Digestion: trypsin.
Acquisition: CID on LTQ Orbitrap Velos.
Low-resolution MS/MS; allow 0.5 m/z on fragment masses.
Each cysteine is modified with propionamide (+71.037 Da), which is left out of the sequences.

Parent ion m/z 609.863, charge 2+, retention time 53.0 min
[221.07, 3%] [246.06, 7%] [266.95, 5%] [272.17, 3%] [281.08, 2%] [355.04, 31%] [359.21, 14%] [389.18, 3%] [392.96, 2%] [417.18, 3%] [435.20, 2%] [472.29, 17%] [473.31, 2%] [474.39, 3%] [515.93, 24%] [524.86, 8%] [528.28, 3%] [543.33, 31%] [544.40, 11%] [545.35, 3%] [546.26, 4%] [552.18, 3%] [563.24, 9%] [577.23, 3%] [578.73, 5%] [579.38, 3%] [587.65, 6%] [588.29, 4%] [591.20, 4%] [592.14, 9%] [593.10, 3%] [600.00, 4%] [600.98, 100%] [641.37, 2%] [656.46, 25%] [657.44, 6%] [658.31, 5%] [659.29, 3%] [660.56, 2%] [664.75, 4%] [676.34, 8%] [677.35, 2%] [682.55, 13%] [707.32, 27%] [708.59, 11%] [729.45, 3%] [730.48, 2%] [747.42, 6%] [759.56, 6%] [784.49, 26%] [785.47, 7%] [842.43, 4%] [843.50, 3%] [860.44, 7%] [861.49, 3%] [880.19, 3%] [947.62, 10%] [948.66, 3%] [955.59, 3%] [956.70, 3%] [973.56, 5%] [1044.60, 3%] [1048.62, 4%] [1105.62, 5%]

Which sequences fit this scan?
IGTYQIALLAR (99%)

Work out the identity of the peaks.
- 246.06: y_2
- 359.21: y_3
- 472.29: y_4
- 543.33: y_5
- 656.46: y_6
- 784.49: y_7
- 947.62: y_8
- 1048.62: y_9
- 524.86: y_9(2+)
- 1105.62: y_10
- 272.17: b_3
- 435.20: b_4
- 563.24: b_5
- 676.34: b_6
- 747.42: b_7
- 860.44: b_8
- 973.56: b_9
- 1044.60: b_10
- 515.93: y_9-H2O(2+)
- 417.18: b_4-H2O
- 546.26: b_5-NH3
- 729.45: b_7-H2O
- 842.43: b_8-H2O
- 955.59: b_9-H2O
- 600.98: parent-H2O(2+)
- 473.31: y_4 iso1
- 544.40: y_5 iso1
- 657.44: y_6 iso1
- 677.35: b_6 iso1
- 785.47: y_7 iso1
- 861.49: b_8 iso1
- 948.66: y_8 iso1
- 956.70: b_9-H2O iso1

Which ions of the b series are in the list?
b3, b4, b5, b6, b7, b8, b9 and b10.

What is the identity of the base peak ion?
The ion parent-H2O(2+) gives the peak at m/z 600.98; it corresponds to the whole peptide after loss of water.

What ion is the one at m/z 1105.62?
m/z 1105.62 is y_10: the last 10 residues (GTYQIALLAR), charge 1+.